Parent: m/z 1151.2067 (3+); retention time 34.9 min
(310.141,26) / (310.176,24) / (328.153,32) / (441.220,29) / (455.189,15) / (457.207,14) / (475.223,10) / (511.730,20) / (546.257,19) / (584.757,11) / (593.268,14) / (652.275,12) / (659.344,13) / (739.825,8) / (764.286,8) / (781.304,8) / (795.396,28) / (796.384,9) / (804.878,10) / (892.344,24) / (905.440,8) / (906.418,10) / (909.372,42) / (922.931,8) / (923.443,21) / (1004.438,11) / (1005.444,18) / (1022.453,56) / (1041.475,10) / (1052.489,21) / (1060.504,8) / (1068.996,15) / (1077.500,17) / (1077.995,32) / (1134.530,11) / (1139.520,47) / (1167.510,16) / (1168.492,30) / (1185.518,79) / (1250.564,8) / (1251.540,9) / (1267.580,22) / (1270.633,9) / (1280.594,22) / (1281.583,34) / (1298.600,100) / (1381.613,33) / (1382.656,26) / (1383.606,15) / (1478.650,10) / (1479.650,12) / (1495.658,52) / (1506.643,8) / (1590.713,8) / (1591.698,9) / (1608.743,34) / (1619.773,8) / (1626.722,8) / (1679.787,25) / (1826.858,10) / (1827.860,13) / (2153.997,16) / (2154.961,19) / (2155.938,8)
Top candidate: QEHQEEQIYLPETFALNNQSEQK[Biotin]MYK
Posterior probability: 90%
Mods: biotinylation on K23; Formula: C151H227N39O50S2; Calculated monoisotopic mass: 3450.5860 Da; Error: +3.5 ppm; Backbone bonds with an ion: 18 of 25; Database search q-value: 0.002; Order not shown by the fragments: Q1-E5, P11-T13, Y25-K26
Fragment matches: 1298.600 -> b10, 1185.518 -> b9, 1022.453 -> b8, 1495.658 -> y10, 1139.520 -> y7, 909.372 -> b7, 1281.583 -> b10-NH3, 1608.743 -> y11, 1381.613 -> y9, 328.153 -> internal-PET, 1077.995 -> y16 2+ 13C, 1168.492 -> b9-NH3, 441.220 -> y3, 795.396 -> y4, 310.141 -> internal-PET-H2O, 1679.787 -> y12, 310.176 -> y2, 892.344 -> b7-NH3, 1267.580 -> y8, 1280.594 -> b10-H2O, 1052.489 -> y6, 923.443 -> y5, 511.730 -> b8 2+, 546.257 -> internal-PETFA, 1077.500 -> y16 2+, 2153.997 -> y16, 1167.510 -> b9-H2O, 1068.996 -> y16-NH3 2+, 455.189 -> b7 2+, 593.268 -> b9 2+, 1827.860 -> y13 13C, 652.275 -> b5, 1479.650 -> y10-NH3 13C, 1004.438 -> b8-H2O, 1478.650 -> y10-NH3, 1826.858 -> y13, 906.418 -> y5-NH3, 804.878 -> y11 2+, 764.286 -> b6-NH3, 781.304 -> b6, 739.825 -> y10-NH3 2+, 1250.564 -> y8-NH3

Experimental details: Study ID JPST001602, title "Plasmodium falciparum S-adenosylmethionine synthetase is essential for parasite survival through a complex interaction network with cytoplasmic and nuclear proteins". Conditions of this sample: organism: Plasmodium falciparum; strain: NF54; extract: streptavidin pull-down of biotinylated proteins; method: nanoLC-MS/MS Orbitrap Exploris 480 DDA positive mode. The digestion used trypsin. The peptide ions were fragmented by HCD.